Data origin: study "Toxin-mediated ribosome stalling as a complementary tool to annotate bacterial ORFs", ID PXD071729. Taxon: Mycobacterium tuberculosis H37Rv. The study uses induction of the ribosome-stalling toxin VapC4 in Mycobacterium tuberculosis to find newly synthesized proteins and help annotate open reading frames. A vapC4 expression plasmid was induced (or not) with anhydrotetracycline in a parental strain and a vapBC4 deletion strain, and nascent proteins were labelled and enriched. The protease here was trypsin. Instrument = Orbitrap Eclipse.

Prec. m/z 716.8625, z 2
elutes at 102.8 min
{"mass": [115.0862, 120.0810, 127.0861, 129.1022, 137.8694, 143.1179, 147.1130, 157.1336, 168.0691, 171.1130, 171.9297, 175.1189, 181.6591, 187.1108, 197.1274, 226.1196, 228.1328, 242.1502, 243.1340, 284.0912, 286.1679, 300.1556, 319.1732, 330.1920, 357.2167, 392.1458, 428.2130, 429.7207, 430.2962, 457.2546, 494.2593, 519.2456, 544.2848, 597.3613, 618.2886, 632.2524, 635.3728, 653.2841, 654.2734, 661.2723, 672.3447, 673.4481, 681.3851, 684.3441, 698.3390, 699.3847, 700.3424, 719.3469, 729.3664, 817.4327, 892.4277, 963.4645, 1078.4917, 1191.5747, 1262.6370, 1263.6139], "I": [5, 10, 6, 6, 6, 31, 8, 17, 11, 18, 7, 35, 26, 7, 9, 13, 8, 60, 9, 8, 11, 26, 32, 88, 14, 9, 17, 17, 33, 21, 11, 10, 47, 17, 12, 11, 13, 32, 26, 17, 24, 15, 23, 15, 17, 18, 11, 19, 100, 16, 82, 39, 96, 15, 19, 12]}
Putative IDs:
1. AVAIDAYGGAPQGSR, confident
Mods: none | Calculated mass: 1431.7106 Da | Precursor error: -0.1 ppm | Share of listed intensity explained: 48% | Cleavages seen: 10 of 14 | Source protein: Probable conserved membrane protein (Rv2609c, I6YDV4) | Location: 56-70 | Protein's organism: Mycobacterium tuberculosis
Matched peaks: 143.1179 [a2], 171.1130 [b2], 175.1189 [y1], 226.1196 [internal PQ], 242.1502 [b3], 300.1556 [internal AID], 319.1732 [y3], 544.2848 [y5], 672.3447 [y7], 729.3664 [y8], 892.4277 [y9], 963.4645 [y10], 1078.4917 [y11], 1191.5747 [y12]